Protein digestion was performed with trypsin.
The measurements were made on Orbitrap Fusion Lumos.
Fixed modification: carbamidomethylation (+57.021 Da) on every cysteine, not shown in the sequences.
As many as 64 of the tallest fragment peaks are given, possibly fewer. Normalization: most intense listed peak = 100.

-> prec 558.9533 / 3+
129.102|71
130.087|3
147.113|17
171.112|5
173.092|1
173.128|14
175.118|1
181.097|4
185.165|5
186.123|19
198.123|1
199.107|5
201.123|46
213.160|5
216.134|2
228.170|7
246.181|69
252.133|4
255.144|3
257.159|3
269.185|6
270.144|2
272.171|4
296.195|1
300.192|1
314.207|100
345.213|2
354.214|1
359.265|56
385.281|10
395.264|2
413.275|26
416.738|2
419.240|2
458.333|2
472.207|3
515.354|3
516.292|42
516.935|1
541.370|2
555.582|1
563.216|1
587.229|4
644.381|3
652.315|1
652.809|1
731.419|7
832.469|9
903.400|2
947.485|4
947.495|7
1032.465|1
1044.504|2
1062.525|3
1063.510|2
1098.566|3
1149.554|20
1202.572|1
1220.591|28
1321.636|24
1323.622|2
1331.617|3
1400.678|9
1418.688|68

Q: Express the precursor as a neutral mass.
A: 1673.838 Da, where the mass equals 3 times (m/z − 1.00728).

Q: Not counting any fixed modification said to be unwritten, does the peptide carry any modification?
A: Negative.

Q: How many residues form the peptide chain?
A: 16 amino acid residues.

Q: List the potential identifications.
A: AGKPTASDDTSKPFPR (99%)

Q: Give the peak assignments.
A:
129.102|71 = none
130.087|3 = none
147.113|17 = none
171.112|5 = none
173.092|1 = none
173.128|14 = none
175.118|1 = y1
181.097|4 = none
185.165|5 = none
186.123|19 = none
198.123|1 = none
199.107|5 = none
201.123|46 = none
213.160|5 = none
216.134|2 = none
228.170|7 = none
246.181|69 = none
252.133|4 = internal-PTA-H2O
255.144|3 = y2-NH3
257.159|3 = b3
269.185|6 = none
270.144|2 = internal-PTA
272.171|4 = y2
296.195|1 = none
300.192|1 = none
314.207|100 = none
345.213|2 = none
354.214|1 = b4
359.265|56 = none
385.281|10 = none
395.264|2 = none
413.275|26 = none
416.738|2 = y7²⁺
419.240|2 = y3
458.333|2 = none
472.207|3 = internal-PTASD
515.354|3 = none
516.292|42 = y4
516.935|1 = none
541.370|2 = none
555.582|1 = none
563.216|1 = none
587.229|4 = internal-PTASDD
644.381|3 = y5
652.315|1 = y12-H2O²⁺
652.809|1 = y12-NH3²⁺
731.419|7 = y6
832.469|9 = y7
903.400|2 = none
947.485|4 = none
947.495|7 = y8
1032.465|1 = none
1044.504|2 = y9-H2O
1062.525|3 = y9
1063.510|2 = none
1098.566|3 = none
1149.554|20 = y10
1202.572|1 = y11-H2O
1220.591|28 = y11
1321.636|24 = y12
1323.622|2 = none
1331.617|3 = none
1400.678|9 = y13-H2O
1418.688|68 = y13

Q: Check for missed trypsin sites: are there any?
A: None.

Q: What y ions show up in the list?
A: y1, y2, y3, y4, y5, y6, y7, y8, y9, y10, y11, y12 and y13.

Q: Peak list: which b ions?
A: b3 and b4.